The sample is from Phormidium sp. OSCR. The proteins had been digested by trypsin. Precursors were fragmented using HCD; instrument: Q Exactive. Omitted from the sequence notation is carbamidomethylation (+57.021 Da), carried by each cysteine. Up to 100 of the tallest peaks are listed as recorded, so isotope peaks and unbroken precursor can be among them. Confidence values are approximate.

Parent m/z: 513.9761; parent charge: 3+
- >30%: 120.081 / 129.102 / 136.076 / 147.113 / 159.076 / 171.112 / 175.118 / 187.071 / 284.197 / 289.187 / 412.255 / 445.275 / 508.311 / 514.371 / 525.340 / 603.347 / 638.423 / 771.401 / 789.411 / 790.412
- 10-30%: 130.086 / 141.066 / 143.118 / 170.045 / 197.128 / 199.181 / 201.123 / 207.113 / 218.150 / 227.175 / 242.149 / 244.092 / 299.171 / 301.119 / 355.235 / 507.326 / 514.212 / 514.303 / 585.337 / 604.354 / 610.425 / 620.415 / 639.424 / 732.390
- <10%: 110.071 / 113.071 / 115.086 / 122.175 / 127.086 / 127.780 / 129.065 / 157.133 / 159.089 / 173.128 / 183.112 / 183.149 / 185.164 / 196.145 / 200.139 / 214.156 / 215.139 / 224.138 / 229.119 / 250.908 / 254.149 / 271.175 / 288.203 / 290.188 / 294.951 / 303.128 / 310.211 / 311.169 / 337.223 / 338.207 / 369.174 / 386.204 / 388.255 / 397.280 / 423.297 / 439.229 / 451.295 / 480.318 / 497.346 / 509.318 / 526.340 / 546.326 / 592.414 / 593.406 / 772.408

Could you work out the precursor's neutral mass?
Take the m/z, subtract 1.00728, multiply what remains by 3, and you get 1538.906 Da.

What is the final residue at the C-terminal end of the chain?
That is lysine (K).

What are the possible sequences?
QILLGLIGEGTGVAAK, 0.99

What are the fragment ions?
y1 at 147.113 | y2 at 218.150 | y3 at 289.187 | y4 at 388.255 | y5 at 445.275 | y6 at 546.326 | y7 at 603.347 | y8 at 732.390 | y9 at 789.411 | b2 at 242.149 | b3 at 355.235 | b5 at 525.340 | b6 at 638.423 | y1-H2O at 129.102 | y1-NH3 at 130.086 | y2-H2O at 200.139 | y2-NH3 at 201.123 | y3-H2O at 271.175 | y7-H2O at 585.337 | y9-H2O at 771.401 | y9-H2O^2 at 386.204 | b2-H2O at 224.138 | b3-H2O at 337.223 | b3-NH3 at 338.207 | b4-NH3 at 451.295 | b5-H2O at 507.326 | b5-NH3 at 508.311 | b6-H2O at 620.415 | a2 at 214.156 | a5 at 497.346 | a6 at 610.425 | internal GT-H2O at 141.066 | internal LG-CO at 143.118 | internal GT at 159.076 | internal LG at 171.112 | internal GE at 187.071 | internal IL-CO at 199.181 | internal IL at 227.175 | internal GEG at 244.092 | internal LLG at 284.197 | internal GVAA at 299.171 | internal ILLG at 397.280 | y3 13C at 290.188 | b5-NH3 13C at 509.318 | b5 13C at 526.340 | y7 13C at 604.354 | b6 13C at 639.424 | y9-H2O 13C at 772.408 | y9 13C at 790.412

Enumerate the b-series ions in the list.
b2, b3, b5 and b6.

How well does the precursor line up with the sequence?
That is an error of +2.1 ppm, since the calculated m/z is 513.9750.

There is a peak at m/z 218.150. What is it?
Peak at m/z 218.150, assigned y2: the last 2 residues (AK), charge 1+.